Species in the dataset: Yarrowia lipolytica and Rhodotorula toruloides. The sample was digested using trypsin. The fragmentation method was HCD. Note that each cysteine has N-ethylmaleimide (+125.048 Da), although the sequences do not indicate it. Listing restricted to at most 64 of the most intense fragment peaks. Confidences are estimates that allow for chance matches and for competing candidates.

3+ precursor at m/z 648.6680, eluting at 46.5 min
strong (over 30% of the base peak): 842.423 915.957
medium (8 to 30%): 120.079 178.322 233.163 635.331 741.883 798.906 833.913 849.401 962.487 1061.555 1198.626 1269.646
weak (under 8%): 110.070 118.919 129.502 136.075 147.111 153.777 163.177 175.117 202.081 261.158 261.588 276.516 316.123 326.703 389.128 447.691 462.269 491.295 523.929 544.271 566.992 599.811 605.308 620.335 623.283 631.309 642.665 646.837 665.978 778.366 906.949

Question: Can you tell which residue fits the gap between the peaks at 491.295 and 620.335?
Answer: Delta = 129.040; match: glutamate (E) (residue mass 129.043).

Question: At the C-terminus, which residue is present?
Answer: K, that is, lysine.

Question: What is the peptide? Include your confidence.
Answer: IFSNNVAHVLNDETSRK
P(correct): 0.99

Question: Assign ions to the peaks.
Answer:
mz,ion
842.423,y(15)++
915.957,y(16)++
233.163,a(2)
120.079,imm. F
962.487,y(8)
1061.555,y(9)
1269.646,y(11)
635.331,y(11)++
849.401,y(7)
798.906,y(14)++
833.913,y(15)-NH3++
1198.626,y(10)
741.883,y(13)++
261.158,b(2)
620.335,y(5)
599.811,y(10)++
110.070,imm. H
642.665,precursor-H2O+++
906.949,y(16)-H2O++
316.123,internal-SNN
491.295,y(4)
202.081,internal-SN
147.111,y(1)

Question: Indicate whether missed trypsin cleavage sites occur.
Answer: Cleavage did not occur after R16; the total is 1.

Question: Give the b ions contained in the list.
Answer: b2.

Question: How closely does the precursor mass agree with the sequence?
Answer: Computed m/z 648.6693, giving -2.0 ppm error.